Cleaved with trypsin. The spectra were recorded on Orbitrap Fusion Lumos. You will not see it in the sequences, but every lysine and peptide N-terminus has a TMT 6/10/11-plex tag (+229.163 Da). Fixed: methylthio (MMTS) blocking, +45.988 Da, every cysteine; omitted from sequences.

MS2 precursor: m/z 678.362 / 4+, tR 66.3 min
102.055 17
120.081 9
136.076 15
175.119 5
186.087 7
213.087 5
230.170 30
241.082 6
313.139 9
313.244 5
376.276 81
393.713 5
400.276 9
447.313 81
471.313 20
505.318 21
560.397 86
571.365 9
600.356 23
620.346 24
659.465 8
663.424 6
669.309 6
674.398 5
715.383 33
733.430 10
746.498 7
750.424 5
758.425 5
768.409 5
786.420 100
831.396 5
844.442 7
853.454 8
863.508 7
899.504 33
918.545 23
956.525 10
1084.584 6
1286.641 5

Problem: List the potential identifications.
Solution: VAAEN[Deamidated]AIGQSDYTEIGDSVLAK (prob. 99%)

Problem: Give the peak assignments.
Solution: b(6) 786.420; y(3) 560.397; y(1) 376.276; y(2) 447.313; b(5) 715.383; b(7) 899.504; cleaved tag 230.170; y(7) 918.545; b(4) 600.356; b(3) 471.313; imm. E 102.055; imm. Y 136.076; b(8) 956.525; b(2) 400.276; y(4) 659.465; internal-GQ 186.087; y(5) 746.498; b(9) 1084.584; b(11) 1286.641; a(6) 758.425; b(6)-H2O 768.409

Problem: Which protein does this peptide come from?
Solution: Titin (Ttn, A2ASS6), residues 15946 to 15967.

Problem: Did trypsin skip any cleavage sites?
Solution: No site was missed.

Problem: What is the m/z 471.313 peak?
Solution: At m/z 471.313: b(3), corresponding to the first 3 residues (VAA), charge 1+.

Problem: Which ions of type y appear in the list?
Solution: y1, y2, y3, y4, y5 and y7.